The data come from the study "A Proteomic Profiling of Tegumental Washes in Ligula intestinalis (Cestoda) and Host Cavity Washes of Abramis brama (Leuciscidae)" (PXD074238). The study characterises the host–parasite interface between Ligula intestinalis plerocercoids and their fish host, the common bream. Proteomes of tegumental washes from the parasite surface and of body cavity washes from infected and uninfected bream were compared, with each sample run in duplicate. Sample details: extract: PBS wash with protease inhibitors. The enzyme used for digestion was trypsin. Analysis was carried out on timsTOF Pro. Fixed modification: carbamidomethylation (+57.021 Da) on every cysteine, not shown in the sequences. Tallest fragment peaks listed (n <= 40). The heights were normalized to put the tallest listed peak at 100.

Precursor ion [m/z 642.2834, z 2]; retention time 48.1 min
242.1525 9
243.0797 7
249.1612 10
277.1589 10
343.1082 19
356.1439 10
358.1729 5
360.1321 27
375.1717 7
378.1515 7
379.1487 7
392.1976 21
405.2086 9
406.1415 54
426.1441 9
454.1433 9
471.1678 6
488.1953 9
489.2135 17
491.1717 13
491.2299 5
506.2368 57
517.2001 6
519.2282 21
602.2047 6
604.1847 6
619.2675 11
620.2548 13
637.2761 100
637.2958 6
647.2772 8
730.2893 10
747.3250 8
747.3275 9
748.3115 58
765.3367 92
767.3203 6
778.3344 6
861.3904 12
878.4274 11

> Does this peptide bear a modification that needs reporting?
Yep: cyclisation to pyroglutamate on the N-terminus.

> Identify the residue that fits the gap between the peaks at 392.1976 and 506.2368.
That is a gap of 114.0392, so it matches asparagine (N) (residue mass 114.0429).

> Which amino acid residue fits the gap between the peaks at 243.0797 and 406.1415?
A difference of 163.0618 is observed; it matches tyrosine (Y), residue mass 163.0633.

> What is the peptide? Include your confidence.
(-17.03)-QMYLQMNNMK
Certainty: firm

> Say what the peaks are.
| m/z | ion |
|---|---|
| 243.0797 | b_2 |
| 360.1321 | internal MNN |
| 375.1717 | y_3-NH3 |
| 378.1515 | a_3 |
| 392.1976 | y_3 |
| 406.1415 | b_3 |
| 488.1953 | internal QMNN |
| 489.2135 | y_4-NH3 |
| 491.1717 | internal MNNM |
| 491.2299 | a_4 |
| 506.2368 | y_4 |
| 519.2282 | b_4 |
| 620.2548 | y_5-NH3 |
| 637.2761 | y_5 |
| 647.2772 | b_5 |
| 748.3115 | y_6-NH3 |
| 765.3367 | y_6 |
| 778.3344 | b_6 |
| 861.3904 | y_7-NH3 |
| 878.4274 | y_7 |

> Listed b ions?
b2, b3, b4, b5 and b6.

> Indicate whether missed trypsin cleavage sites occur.
None.

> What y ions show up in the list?
y3, y4, y5, y6 and y7.